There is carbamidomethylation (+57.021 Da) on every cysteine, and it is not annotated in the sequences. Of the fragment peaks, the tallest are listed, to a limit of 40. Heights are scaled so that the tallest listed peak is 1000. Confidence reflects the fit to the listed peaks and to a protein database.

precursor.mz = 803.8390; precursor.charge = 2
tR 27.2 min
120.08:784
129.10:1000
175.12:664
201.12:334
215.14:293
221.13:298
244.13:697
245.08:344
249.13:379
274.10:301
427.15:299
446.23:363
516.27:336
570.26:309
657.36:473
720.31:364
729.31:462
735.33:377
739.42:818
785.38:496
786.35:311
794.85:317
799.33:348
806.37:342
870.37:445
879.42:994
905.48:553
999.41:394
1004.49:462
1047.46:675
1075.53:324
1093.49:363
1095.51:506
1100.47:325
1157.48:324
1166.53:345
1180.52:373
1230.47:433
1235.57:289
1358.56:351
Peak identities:
m/z 120.08: immonium F
m/z 175.12: y1+
m/z 221.13: a2+
m/z 249.13: b2+
m/z 735.33: y6-CH4SO+
m/z 794.85: precursor-H2O++
m/z 799.33: y6+
m/z 806.37: y7-CH4SO+
m/z 870.37: y7+
m/z 999.41: y8+
m/z 1093.49: y10-CH4SO+
m/z 1100.47: y9+
m/z 1157.48: y10+
m/z 1180.52: y11-CH4SO+
m/z 1358.56: y12+
Best match: FTNSGTEACM(ox)GM(ox)LR
Estimated confidence: 0.99
Theoretical neutral mass: 1605.6585 Da; Precursor error: +3.0 ppm; Matched intensity: 34%; Bonds covered: 7 of 13; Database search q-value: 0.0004; Measured neutral mass: 1605.663 Da
Likely interfering peptide: SADVCASSCNLAKPQ (2+, m/z 804.36): b3+ 274.10, y9+ 1004.49, y10+ 1075.53, y11+ 1235.57

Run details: Enzyme: trypsin. Dissociation method: HCD.